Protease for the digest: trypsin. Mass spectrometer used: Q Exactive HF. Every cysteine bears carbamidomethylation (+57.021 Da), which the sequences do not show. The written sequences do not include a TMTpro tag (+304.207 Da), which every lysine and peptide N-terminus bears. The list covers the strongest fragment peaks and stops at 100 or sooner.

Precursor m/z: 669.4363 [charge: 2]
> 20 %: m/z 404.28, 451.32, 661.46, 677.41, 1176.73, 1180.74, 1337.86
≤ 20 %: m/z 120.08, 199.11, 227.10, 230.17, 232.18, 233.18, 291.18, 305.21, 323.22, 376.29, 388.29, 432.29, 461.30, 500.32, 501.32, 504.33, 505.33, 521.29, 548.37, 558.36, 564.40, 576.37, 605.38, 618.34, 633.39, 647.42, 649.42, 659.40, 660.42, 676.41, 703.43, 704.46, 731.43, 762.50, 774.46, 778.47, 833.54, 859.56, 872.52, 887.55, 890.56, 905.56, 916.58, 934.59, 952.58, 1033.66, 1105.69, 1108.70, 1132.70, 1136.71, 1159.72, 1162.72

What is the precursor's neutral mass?
1336.858 Da, from (m/z − 1.00728) × 2.

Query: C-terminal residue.
K, lysine.

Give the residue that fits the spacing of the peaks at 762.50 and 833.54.
The gap is 71.04, which matches alanine (A), residue mass 71.04.

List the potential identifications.
VTATPLK
Posterior probability: 99%

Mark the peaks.
451.32 → y1
564.40 → y2
661.46 → y3
762.50 → y4
833.54 → y5
934.59 → y6
404.28 → b1
505.33 → b2
576.37 → b3
677.41 → b4
887.55 → b6
916.58 → y6-H2O
558.36 → b3-H2O
659.40 → b4-H2O
376.29 → a1
548.37 → a3
649.42 → a4
859.56 → a6
660.42 → parent-H2O²⁺
1337.86 → parent
199.11 → TP internal
305.21 → intact tag

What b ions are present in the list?
b1, b2, b3, b4 and b6.

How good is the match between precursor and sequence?
The calculated value is m/z 669.4360, and the resulting error is +0.4 ppm.